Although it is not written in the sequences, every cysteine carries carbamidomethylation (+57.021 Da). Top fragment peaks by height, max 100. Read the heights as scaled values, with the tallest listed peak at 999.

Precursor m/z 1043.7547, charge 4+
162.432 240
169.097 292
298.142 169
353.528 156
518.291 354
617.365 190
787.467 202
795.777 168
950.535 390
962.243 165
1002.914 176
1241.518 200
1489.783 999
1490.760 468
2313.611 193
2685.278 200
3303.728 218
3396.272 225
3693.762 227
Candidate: SCIAGLPPVEEHMTFNPNADEPLYPAEEIYGIVGSNLK
Reliability: tentative, 60%
Competing matches: other, tentative, 40%
Fragment matches:
- y5+, 518.291
- y6+, 617.365
- y8+, 787.467
- y9+, 950.535
- y14+, 1489.783
- b34-H2O+, 3693.762
- int(PA), 169.097
- int(PAE), 298.142

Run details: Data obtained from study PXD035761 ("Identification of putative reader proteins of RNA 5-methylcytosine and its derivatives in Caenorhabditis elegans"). Sample: Caenorhabditis elegans. RNA pulldown study to find proteins that read 5-methylcytosine (m5C) and its oxidised derivatives (hm5C, hm5Cm, f5C) in C. elegans. Biotinylated RNA baits carrying modified cytosines in single-strand, double-strand and loop contexts were incubated with whole-worm lysates from gravid adults, with beads-only and unmodified-C baits as controls, in biological triplicate. The sample: material: whole worm lysate, RNA bait pulldown; time: gravid adult; medium: NGM plates with E. coli HB101. Cleaved with trypsin. Instrument of acquisition: Q Exactive. These are deconvoluted peaks, so an ion of higher charge, the precursor included, can appear at its 1+ m/z.